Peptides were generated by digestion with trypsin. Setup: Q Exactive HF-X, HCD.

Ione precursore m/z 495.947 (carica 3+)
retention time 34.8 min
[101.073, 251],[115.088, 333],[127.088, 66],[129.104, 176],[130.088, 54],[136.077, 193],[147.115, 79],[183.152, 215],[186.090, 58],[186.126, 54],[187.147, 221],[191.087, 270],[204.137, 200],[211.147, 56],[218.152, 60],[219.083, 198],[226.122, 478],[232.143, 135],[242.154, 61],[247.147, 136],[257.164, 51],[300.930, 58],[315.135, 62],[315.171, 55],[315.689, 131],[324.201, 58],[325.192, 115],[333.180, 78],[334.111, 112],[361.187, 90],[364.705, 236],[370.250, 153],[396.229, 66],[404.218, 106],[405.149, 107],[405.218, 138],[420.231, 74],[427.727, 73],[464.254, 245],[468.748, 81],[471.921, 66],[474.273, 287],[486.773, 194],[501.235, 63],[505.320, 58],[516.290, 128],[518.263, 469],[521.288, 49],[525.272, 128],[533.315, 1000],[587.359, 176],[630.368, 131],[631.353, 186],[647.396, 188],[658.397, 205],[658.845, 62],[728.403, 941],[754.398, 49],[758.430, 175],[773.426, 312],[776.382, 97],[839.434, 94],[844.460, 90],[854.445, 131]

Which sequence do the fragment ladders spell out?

Precursor at m/z 495.947 and 3+, hence neutral mass 1484.819 Da.

Starting from water plus a proton (19.018), the y series reads from the C-terminus:
y1 147.115: +128.097 = K
y2 204.137: +57.022 = G
y3 333.180: +129.043 = E
y4 404.218: +71.038 = A
y5 518.263: +114.045 = N
y6 631.353: +113.090 = L/I
y7 728.403: +97.050 = P
MH+ - last y ion: 757.42 = a stretch of undetermined residues

Start at 1.007 (a proton) and follow the b series from the N-terminus:
b2 257.164: +256.157 = maybe K + Q; order not shown
b3 370.250: +113.086 = L/I
b4 533.315: +163.065 = Y
b5 630.368: +97.053 = P
b6 758.430: +128.062 = Q

From these steps alone: [256.157 Da]LYPQPLNAEGK. L stands for leucine or isoleucine, which have the same mass.

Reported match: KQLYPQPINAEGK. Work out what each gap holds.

KQ accounts for the 256.157 gap (calc. 256.154).
Whole peptide: calculated 1484.799 Da, measured 1484.819.

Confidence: 0.99
Fragment matches: 101.073 is Q immonium, 129.104 is y1-18, 130.088 is y1-17, 136.077 is Y immonium, 147.115 is y1, 183.152 is int PI-28, 186.090 is int NA, 186.126 is y2-18, 204.137 is y2, 211.147 is int PI, 226.122 is int PQ, 242.154 is int QL, 257.164 is b2, 315.135 is int NAE, 315.171 is y3-18, 315.689 is b5^2, 325.192 is int PIN, 333.180 is y3, 364.705 is y7^2, 370.250 is b3, 396.229 is int PINA, 404.218 is y4, 405.218 is int QLY, 468.748 is y9-17^2, 501.235 is y5-17, 505.320 is a4, 516.290 is b4-17, 518.263 is y5, 525.272 is int PINAE, 533.315 is b4, 630.368 is b5, 631.353 is y6, 728.403 is y7, 758.430 is b6, 839.434 is y8-17
Another precursor seems to contribute: M(ox)ADAIIEGR (2+), giving 219.083 is b2, 232.143 is y2, 334.111 is b3, 361.187 is y3, 405.149 is b4, 474.273 is y4, 587.359 is y5, 658.397 is y6, 773.426 is y7, 844.460 is y8